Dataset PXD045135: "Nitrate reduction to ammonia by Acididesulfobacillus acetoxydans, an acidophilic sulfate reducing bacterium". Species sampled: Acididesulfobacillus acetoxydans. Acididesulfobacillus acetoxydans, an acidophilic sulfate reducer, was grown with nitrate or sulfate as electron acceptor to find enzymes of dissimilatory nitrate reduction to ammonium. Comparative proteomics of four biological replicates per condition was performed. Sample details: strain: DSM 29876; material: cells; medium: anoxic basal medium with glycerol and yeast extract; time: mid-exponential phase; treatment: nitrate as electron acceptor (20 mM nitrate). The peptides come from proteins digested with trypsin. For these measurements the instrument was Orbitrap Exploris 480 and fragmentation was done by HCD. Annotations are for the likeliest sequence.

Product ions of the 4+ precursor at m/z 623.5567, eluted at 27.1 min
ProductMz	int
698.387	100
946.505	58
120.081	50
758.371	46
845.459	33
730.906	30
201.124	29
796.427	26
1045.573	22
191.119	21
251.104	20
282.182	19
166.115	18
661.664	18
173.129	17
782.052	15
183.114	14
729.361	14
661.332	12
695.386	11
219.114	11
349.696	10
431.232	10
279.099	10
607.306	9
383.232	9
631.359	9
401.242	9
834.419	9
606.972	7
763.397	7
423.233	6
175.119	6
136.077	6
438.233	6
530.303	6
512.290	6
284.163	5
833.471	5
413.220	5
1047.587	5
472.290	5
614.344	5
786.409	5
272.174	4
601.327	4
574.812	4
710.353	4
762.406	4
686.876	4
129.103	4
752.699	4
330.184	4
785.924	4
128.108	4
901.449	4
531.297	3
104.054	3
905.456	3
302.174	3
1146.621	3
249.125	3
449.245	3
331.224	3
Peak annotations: 120.081 is imm F, 136.077 is imm Y, 166.115 is y2++, 175.119 is y1, 191.119 is a2, 219.114 is b2, 331.224 is y2, 438.233 is y7++, 606.972 is y17+++, 607.306 is y17+++ iso1, 661.332 is y18+++, 661.664 is y18+++ iso1, 710.353 is y19+++, 729.361 is y20+++, 758.371 is y21+++, 782.052 is y22+++, 901.449 is y17-NH3++, 946.505 is y8
Top hit: FASGFYGPFREAAGSAPQFGDRR
Posterior probability: 90%
Molecular formula: C113H159N33O32
Monoisotopic mass: 2490.1829 Da
Mass error: +5.9 ppm
Explained intensity: 38%
Cleavages seen: 10 of 22
Protein: Delta-aminolevulinic acid dehydratase (DEACI_2420, A0A8S0WGB8)
Organism: Acididesulfobacillus acetoxydans
Residues the ladder does not order: G7-S15, P17-D21
Likely also present: VTVTFPESLPR (2+, m/z 623.35): 201.124 is b2, 272.174 is y2, 401.242 is b4, 472.290 is y4, 698.387 is y6, 845.459 is y7, 1045.573 is y9, 1146.621 is y10